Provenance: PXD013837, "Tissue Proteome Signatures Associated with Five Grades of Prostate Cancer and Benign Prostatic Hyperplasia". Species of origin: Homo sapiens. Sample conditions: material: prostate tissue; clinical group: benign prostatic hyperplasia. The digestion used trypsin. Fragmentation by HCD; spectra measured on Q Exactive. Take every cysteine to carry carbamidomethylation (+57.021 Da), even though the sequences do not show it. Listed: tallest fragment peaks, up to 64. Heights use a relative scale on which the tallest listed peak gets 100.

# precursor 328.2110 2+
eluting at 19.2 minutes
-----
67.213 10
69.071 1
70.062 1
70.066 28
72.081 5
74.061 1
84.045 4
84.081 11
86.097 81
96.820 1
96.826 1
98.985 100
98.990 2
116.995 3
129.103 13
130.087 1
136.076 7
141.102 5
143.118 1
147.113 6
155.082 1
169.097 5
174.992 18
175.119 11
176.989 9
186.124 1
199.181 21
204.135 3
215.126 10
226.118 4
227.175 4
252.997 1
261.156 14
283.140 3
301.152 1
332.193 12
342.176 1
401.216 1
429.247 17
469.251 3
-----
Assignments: 70.066 -> immonium P, 84.081 -> immonium K-NH3, 86.097 -> immonium L/I, 129.103 -> y1-H2O, 130.087 -> y1-NH3, 141.102 -> int(PA-CO), 147.113 -> y1, 169.097 -> int(PA), 186.124 -> y2-H2O, 199.181 -> a2, 204.135 -> y2, 215.126 -> y5²⁺, 226.118 -> int(PAG), 227.175 -> b2, 261.156 -> y3, 283.140 -> int(PAGG), 332.193 -> y4, 429.247 -> y5
Proposed sequence: ILPAGGK (99%)
Modified residues: none; Calculated monoisotopic mass: 654.4065 Da; Precursor error: +1.5 ppm; Cleavages seen: 5 of 6; Species: Homo sapiens